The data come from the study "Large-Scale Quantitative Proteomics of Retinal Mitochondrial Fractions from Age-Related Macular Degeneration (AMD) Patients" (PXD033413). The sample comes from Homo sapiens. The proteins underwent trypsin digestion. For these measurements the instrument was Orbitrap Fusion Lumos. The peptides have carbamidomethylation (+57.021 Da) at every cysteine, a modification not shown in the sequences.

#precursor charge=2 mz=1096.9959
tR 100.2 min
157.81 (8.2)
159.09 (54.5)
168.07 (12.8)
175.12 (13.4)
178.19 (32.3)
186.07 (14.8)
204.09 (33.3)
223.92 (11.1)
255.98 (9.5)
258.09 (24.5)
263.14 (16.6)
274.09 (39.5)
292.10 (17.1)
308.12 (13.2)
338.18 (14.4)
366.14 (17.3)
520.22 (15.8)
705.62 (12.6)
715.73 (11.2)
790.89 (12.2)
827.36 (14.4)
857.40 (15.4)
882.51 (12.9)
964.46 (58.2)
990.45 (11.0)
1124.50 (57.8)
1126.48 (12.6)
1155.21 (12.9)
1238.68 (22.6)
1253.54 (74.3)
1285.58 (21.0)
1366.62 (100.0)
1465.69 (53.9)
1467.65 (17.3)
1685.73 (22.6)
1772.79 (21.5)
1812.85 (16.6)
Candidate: YAWSGYVIECPNCGVVYR (probable)
Mods: only the fixed ones | Calculated mass: 2191.9819 Da | Error: -2.1 ppm | Backbone bonds with an ion: 8 of 17 | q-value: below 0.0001 | Protein match: Zinc finger FYVE domain-containing protein 1 (ZFYVE1, Q9HBF4) | Protein's organism: Homo sapiens | Stretches of unproven order: Y1-W3, S4-Y6, P11-V16
Ions assigned: y11 at 1366.62, y10 at 1253.54, y8 at 964.46, y9 at 1124.50, Imm-W at 159.09, y12 at 1465.69, int CP at 258.09, y15 at 1772.79, int YV at 263.14, y2 at 338.18, y1 at 175.12, int SGY at 308.12